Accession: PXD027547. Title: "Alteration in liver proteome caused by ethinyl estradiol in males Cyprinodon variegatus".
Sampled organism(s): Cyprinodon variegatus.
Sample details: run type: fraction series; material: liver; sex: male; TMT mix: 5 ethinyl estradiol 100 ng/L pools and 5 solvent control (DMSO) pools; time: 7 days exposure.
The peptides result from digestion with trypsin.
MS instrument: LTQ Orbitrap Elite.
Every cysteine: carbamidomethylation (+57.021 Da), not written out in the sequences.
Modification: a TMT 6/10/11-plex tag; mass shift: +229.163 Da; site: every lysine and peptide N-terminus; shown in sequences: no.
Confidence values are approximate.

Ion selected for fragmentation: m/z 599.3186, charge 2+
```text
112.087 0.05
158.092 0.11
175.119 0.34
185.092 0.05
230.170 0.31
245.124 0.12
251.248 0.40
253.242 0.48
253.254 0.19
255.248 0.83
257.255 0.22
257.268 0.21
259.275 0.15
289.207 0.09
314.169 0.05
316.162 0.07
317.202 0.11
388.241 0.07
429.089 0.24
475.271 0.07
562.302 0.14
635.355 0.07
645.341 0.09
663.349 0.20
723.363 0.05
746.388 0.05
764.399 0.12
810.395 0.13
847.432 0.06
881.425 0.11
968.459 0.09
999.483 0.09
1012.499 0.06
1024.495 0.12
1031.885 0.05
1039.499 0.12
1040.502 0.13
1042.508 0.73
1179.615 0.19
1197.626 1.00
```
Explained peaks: imm. R-NH3 112.087; y1-NH3 158.092; y1 175.119; intact tag 230.170; y2-NH3 245.124; a1 289.207; y3-NH3 316.162; b1 317.202; b2 388.241; b3 475.271; b4 562.302; a5 635.355; b5-H2O 645.341; b5 663.349; y7 723.363; b6-H2O 746.388; b6 764.399; y8 810.395; b7-H2O 847.432; y9 881.425; p 1197.626
What it could be:
- SASSTTTASR, 99%
Molecular formula: C44[13C]4H85N14[15N]O20
Calculated mass: 1196.6200 Da
Share of listed intensity explained: 43%
Bonds covered: 7 of 9
Neutral mass: 1196.623 Da